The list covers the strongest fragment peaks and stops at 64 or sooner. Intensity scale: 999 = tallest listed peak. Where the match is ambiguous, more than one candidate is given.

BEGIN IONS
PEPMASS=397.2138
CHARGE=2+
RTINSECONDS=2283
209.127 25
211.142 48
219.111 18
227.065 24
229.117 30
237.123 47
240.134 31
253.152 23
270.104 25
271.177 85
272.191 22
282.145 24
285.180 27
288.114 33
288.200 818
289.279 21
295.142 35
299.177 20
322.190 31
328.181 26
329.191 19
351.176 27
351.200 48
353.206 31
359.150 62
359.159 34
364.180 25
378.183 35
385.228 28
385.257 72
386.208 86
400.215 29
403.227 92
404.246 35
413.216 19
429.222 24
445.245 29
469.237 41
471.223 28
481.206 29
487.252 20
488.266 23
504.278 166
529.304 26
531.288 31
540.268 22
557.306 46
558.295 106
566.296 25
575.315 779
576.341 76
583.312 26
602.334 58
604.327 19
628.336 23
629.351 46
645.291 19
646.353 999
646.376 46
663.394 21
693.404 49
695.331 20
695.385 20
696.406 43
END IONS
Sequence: FAATDLR
Match probability: 0.99
Modifications: none; Elemental formula: C35H56N10O11; Precursor error: +0.1 ppm; Intensity explained: 66%; Backbone bonds with an ion: 5 of 6; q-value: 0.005; From protein: Beta-barrel assembly machine (BAM) protein BamB (bamB, A0A0H3C8T6); Residues: 338-344; Organism: Caulobacter vibrioides; Neutral mass: 792.413 Da; Cleavage: one end was not made by the enzyme
Assigned peaks: 219.111: b2; 229.117: internal DL; 271.177: y2-NH3; 288.200: y2; 386.208: y3-NH3; 403.227: y3; 487.252: y4-NH3; 504.278: y4; 557.306: y5-H2O; 558.295: y5-NH3; 575.315: y5; 628.336: y6-H2O; 646.353: y6

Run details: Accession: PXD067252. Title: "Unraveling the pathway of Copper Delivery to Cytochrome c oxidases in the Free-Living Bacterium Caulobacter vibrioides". The sample is from Caulobacter vibrioides NA1000. Conditions of this sample: strain: NA1000; material: whole cells. Digestion was done with trypsin. Spectra were acquired on timsTOF Pro.